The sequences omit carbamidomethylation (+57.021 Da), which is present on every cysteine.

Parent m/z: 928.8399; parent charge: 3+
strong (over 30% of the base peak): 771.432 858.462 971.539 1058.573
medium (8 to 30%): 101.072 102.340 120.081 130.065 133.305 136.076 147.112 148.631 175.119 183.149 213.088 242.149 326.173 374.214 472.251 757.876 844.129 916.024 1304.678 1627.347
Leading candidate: LQSFLRPEIM(ox)APDLVSLSPDTVAIR
Certainty: 0.90
Molecular formula: C124H206N32O38S
Calculated mass: 2783.4892 Da
Precursor error: +3.1 ppm
Share of listed intensity explained: 60%
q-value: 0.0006
Protein match: Intraflagellar transport protein 80 (Tb10.61.1560, Q388A9)
Position in protein: 420-444
Measured neutral mass: 2783.498 Da
Stretches of unproven order: L1-Q2, S3-E8, I9-D13, L14-V15, S16-L17, P19-I24
Ion assignments: 120.081: immonium F, 175.119: y1+, 213.088: PD internal, 242.149: b2+, 757.876: b13++, 771.432: y7+, 858.462: y8+, 971.539: b8+, 1058.573: y10+

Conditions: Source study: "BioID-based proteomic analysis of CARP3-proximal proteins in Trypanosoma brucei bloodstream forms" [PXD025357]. Sample origin: Trypanosoma brucei. Recorded for this sample: material: cells; time: bloodstream form. Protein digestion was performed with trypsin. The data come from Q Exactive. Fragment peaks have been charge-reduced to 1+ wherever their charge could be determined.